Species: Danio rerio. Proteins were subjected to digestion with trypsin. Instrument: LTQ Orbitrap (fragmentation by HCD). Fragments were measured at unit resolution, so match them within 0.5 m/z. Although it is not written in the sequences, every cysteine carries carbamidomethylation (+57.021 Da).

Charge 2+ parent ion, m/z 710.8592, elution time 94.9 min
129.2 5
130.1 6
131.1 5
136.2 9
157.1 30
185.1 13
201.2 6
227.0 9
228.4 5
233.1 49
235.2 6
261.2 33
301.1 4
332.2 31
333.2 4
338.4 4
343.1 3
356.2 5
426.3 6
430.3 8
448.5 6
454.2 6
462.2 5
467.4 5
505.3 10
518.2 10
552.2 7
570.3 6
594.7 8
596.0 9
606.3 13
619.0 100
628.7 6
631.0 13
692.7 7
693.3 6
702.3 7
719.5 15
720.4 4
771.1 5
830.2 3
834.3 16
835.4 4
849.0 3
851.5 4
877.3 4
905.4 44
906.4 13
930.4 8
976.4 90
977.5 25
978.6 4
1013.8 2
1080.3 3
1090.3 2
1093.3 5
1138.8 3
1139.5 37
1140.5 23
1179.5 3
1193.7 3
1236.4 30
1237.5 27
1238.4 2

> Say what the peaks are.
y4	505.3
y5 +T	606.3
y6 +L	719.5
y7 +D	834.3
y8 +A	905.4
y9 +A	976.4
y10 +Y	1139.5
y11 +P	1236.4
y11^2	619.0
b2 +AL	185.1
y1-NH3	130.1
y3-H2O	430.3
a2	157.1
Y immonium	136.2
y6 isotope	720.4
y7 isotope	835.4
y8 isotope	906.4
y9 isotope	977.5
y10 isotope	1140.5
y11 isotope	1237.5

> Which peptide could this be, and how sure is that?
ALPYAADLTGS[Formyl]WK
Match probability: 90%

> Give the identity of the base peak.
The ion y11^2 gives the peak at m/z 619.0; it corresponds to the last 11 residues (PYAADLTGSWK), charge 2+.

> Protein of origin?
Apolipoprotein Bb, tandem duplicate 1 isoform X1 (apobb.1, A0A8M2B7H0), residues 1702 to 1714.

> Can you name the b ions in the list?
b2.